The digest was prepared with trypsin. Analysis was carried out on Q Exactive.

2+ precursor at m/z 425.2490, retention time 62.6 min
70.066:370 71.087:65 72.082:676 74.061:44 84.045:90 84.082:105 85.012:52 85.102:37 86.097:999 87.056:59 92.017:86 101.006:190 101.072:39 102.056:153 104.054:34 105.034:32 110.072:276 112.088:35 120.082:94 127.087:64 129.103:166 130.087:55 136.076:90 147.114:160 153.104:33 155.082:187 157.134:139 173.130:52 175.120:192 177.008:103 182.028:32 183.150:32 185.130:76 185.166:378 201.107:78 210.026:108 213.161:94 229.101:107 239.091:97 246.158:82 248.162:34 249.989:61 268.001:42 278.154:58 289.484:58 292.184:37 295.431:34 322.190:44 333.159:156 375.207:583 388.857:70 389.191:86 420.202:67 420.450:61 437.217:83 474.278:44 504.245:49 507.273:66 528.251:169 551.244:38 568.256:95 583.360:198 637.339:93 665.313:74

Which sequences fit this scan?
VLYVPMK, near certain, 99%

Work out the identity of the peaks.
70.066 immonium P
72.082 immonium V
84.082 immonium K-NH3
86.097 immonium L/I
104.054 immonium M
129.103 y1-H2O
130.087 y1-NH3
136.076 immonium Y
147.114 y1
185.166 a2
201.107 int PM-CO
213.161 b2
229.101 int PM
278.154 y2
375.207 y3
474.278 y4
637.339 y5

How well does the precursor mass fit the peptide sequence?
The mass error is +0.5 ppm, as the calculated m/z is 425.2488.

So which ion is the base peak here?
m/z 86.097 = immonium L/I; the immonium ion of leucine or isoleucine.

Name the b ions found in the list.
b2.